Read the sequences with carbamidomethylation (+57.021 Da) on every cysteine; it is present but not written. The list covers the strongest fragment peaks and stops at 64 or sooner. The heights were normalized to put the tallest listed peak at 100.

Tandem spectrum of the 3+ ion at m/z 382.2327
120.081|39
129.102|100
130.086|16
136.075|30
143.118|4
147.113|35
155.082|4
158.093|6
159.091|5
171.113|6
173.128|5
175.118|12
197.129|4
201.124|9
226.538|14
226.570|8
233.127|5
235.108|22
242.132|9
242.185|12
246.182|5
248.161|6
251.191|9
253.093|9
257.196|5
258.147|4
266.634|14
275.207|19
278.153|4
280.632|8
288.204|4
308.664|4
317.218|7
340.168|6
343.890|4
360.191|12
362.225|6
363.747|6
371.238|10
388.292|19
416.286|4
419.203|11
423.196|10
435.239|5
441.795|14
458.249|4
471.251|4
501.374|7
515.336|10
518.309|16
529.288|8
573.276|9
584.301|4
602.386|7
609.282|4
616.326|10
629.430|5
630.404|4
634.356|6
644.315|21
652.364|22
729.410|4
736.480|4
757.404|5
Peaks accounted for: y1 = 147.113, y2 = 275.207, y3 = 388.292, y4 = 501.374, y4++ = 251.191, y6 = 629.430, y7++ = 363.747, y8++ = 441.795, y9++ = 515.336, y9+++ = 343.890, b3 = 419.203, b5 = 573.276, b6 = 644.315, b7 = 757.404, y1-H2O = 129.102, y1-NH3 = 130.086, y2-H2O = 257.196, a2 = 235.108, internal FRPG = 458.249, immonium F = 120.081
ID: DFRPGAIIKK (confidence 99%)
Modified residues: none; Calculated mass: 1143.6764 Da; Precursor error: -0.1 ppm; Share of listed intensity explained: 51%; Backbone bonds with an ion: 9 of 9; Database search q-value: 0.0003; Protein's organism: Fervidobacterium changbaicum; Termini: one end was not made by the enzyme; Order not shown by the fragments: none

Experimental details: Taxon: Fervidobacterium changbaicum. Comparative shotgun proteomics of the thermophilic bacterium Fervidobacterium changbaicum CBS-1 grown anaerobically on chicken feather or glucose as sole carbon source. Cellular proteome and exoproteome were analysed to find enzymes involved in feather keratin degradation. Sample conditions: strain: CBS-1; genome: CP026721. Protease: trypsin. Instrument: Orbitrap Exploris 480.